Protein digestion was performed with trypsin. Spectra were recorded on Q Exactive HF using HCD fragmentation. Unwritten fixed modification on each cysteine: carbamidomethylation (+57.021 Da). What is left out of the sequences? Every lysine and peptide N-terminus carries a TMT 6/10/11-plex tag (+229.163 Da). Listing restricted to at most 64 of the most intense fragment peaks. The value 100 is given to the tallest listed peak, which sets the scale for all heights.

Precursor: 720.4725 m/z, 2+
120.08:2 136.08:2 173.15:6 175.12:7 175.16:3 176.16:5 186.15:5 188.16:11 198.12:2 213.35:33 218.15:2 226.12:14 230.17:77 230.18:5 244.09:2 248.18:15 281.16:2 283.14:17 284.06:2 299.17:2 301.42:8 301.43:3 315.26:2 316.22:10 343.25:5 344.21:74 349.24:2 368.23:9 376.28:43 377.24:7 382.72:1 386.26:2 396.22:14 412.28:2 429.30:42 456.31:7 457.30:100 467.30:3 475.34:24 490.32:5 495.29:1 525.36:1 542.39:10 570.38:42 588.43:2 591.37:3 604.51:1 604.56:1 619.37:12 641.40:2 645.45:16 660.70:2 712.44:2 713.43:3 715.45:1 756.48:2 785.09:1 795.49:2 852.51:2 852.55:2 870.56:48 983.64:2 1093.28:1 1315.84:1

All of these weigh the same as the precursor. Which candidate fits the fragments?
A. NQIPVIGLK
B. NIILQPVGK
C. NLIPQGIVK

C. Matched fragment ions of the b and y series: 2 for A, 6 for B and 11 for C.

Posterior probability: 99%
Peak assignments: 198.12: int. PQ-CO | 226.12: int. PQ | 230.17: tag ion | 283.14: int. PQG | 299.17: int. QGI | 316.22: a1+ | 344.21: b1+ | 376.28: y1+ | 396.22: int. IPQG | 429.30: a2+ | 457.30: b2+ | 475.34: y2+ | 495.29: int. PQGIV | 542.39: a3+ | 570.38: b3+ | 588.43: y3+ | 645.45: y4+ | 756.48: y5-NH3+ | 795.49: b5+ | 852.51: b6+ | 870.56: y6+ | 983.64: y7+